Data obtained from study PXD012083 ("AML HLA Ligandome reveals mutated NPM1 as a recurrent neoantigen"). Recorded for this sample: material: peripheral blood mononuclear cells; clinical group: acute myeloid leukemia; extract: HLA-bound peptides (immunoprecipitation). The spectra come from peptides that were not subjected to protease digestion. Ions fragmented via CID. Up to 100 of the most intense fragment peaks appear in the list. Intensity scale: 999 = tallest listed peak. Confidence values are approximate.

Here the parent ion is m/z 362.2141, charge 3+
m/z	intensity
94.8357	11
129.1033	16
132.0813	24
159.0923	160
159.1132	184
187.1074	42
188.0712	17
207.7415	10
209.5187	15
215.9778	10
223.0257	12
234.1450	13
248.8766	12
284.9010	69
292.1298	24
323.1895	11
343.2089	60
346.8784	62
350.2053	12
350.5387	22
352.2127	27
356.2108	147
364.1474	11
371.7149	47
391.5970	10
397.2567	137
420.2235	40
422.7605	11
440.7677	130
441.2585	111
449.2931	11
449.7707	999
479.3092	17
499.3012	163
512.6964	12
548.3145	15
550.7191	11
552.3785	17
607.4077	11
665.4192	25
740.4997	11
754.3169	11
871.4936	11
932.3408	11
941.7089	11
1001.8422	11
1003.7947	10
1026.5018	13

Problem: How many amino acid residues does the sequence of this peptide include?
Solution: It has 9 residues.

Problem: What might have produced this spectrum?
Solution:
1. SVRPPKKSW (0.99)

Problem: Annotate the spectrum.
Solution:
| m/z | ion |
|---|---|
| 159.0923 | immonium W |
| 159.1132 | a2 |
| 187.1074 | b2 |
| 292.1298 | y2 |
| 323.1895 | y5^2+ |
| 343.2089 | b3 |
| 356.2108 | precursor-H2O^3+ |
| 371.7149 | y6^2+ |
| 397.2567 | b7^2+ |
| 420.2235 | y3 |
| 440.7677 | b8^2+ |
| 441.2585 | y7-NH3^2+ |
| 449.7707 | y7^2+ |
| 479.3092 | internal-RPPK |
| 499.3012 | y8^2+ |
| 548.3145 | y4 |
| 665.4192 | b6 |

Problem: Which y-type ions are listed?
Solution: y2, y3, y4, y5, y6, y7 and y8.